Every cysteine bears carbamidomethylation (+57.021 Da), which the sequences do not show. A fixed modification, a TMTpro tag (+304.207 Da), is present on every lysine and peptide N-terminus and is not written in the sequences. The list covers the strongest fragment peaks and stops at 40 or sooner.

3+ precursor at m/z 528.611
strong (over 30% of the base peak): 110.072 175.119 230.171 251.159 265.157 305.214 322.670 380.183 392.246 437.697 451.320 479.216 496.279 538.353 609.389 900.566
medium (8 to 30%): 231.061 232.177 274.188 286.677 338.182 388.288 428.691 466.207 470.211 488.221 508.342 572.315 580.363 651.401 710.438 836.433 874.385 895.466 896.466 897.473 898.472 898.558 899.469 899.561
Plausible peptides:
  SHDDDTASK 0.99
Modifications: only the fixed ones; Elemental formula: C53[13C]14H108N14[15N]4O25; Calculated monoisotopic mass: 1582.8084 Da; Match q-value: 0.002; Measured neutral mass: 1582.811 Da; Order not fixed by the main ion series: none
Fragment ions:
H immonium 110.072
DD internal 231.061
b_2 2+ 265.157
intact tag 305.214
b_3 2+ 322.670
b_4 2+ 380.183
b_1 392.246
b_5-H2O 2+ 428.691
b_5 2+ 437.697
y_1 451.320
b_6-H2O 2+ 479.216
b_6 2+ 488.221
y_2 538.353
y_3 609.389
y_4 710.438
b_5 874.385

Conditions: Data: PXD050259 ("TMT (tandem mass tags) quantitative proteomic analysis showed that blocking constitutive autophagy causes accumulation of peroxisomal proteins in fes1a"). Material from Arabidopsis thaliana was analysed. The sample: material: seedlings; medium: MS solid medium. Protein cleavage by trypsin. MS/MS on Q Exactive HF, fragmentation by HCD.